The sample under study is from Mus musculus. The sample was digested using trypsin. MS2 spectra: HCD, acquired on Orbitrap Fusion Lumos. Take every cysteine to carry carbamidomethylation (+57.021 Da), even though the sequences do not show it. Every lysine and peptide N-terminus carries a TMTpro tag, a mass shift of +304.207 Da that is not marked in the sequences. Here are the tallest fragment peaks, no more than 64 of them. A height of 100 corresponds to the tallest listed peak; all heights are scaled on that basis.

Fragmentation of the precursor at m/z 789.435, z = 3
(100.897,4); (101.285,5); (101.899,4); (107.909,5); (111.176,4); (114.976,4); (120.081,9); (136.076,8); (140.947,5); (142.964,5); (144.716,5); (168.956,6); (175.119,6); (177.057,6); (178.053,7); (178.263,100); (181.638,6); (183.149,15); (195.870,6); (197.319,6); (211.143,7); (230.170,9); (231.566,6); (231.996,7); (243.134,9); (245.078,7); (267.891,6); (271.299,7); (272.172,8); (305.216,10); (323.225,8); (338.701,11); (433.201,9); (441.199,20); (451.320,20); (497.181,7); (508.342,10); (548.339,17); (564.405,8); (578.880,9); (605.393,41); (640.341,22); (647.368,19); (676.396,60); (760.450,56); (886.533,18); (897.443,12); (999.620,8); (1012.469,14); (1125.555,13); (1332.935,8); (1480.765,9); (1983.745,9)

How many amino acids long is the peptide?
The peptide is 19 residues long.

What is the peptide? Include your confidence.
ATAQPIIEILDEQPSPSPR
Estimated probability: 0.99

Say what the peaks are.
175.119 y1
272.172 y2
305.216 intact tag
548.339 b3
640.341 y6
676.396 b4
886.533 b6
897.443 y8
999.620 b7
1012.469 y9
1125.555 y10
1480.765 y13

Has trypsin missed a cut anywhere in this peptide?
No missed sites.